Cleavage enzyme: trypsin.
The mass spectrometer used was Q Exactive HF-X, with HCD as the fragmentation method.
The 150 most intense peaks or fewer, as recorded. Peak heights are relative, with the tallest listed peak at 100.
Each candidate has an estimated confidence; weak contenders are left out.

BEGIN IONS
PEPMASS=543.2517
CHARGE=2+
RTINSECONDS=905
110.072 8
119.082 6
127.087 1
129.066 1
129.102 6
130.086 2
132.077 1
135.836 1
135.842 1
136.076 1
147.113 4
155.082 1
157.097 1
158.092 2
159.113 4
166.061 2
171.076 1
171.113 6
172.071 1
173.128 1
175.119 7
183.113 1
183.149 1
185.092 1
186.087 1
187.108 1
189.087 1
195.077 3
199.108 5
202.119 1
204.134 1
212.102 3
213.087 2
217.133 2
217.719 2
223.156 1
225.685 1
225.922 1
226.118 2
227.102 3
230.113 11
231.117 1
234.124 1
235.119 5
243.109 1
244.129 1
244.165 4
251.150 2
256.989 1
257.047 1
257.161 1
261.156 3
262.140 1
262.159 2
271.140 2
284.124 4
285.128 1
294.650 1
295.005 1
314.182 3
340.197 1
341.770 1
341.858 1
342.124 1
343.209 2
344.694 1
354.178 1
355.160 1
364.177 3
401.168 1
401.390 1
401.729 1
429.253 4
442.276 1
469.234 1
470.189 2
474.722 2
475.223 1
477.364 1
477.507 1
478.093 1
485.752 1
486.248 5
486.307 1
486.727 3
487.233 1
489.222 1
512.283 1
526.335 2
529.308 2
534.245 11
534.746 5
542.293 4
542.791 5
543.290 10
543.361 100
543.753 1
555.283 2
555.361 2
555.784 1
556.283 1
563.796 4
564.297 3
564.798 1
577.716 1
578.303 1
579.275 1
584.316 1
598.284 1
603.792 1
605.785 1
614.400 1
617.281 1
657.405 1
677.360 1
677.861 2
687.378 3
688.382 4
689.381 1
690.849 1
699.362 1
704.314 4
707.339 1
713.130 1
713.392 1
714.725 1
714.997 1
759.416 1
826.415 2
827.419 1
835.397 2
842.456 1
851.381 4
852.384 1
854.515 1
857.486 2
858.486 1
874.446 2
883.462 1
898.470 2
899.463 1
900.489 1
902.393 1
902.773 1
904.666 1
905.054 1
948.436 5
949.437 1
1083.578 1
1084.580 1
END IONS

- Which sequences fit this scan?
  HPFSQGPC(+57.02)R
Estimated confidence: very strong, 99%

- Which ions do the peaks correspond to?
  {"175.12": "y1", "489.22": "y4", "617.28": "y5", "704.31": "y6", "851.38": "y7", "948.44": "y8", "474.72": "y8^2", "235.12": "b2", "158.09": "y1-17", "364.18": "b3-18", "534.25": "prec-18^2", "110.07": "imm(H)", "475.22": "y8^2+i", "534.75": "prec-18^2+i", "852.38": "y7+i", "949.44": "y8+i"}

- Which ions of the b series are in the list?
  b2.

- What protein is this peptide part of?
  Protein with predicted involvement in meiosis (GSG1) (A0A0F7SQN2), residues 1238 to 1246.

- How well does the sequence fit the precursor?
  Calculation gives m/z 543.2509, hence an error of +1.5 ppm.